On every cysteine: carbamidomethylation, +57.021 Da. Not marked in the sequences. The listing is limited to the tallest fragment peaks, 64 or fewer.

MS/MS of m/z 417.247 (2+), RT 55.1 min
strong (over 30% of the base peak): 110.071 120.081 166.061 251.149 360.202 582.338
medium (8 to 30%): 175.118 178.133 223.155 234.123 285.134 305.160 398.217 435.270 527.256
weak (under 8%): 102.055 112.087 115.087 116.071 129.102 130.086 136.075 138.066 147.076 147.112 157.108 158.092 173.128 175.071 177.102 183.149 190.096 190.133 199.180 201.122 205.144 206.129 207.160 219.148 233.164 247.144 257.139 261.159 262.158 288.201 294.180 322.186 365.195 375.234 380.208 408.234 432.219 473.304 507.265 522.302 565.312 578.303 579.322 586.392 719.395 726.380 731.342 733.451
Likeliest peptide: LHALNHK with an M+1 precursor
Confidence: strong
Chemical formula: C37H61N13O9; Theoretical neutral mass: 831.4715 Da; Share of listed intensity explained: 59%; Cleavages seen: 5 of 6; Measured neutral mass: 832.479 Da (M+1 peak)
Fragment ions:
110.07,immonium H
129.10,y1-H2O
130.09,y1-NH3
147.11,y1
223.16,a2
251.15,b2
322.19,b3
360.20,y6^2
365.20,LNH internal
398.22,y3
408.23,precursor-NH3^2
435.27,b4
565.31,y5-NH3
582.34,y5
719.40,y6

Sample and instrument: The protease here was trypsin. For these measurements the instrument was Q Exactive and fragmentation was done by HCD.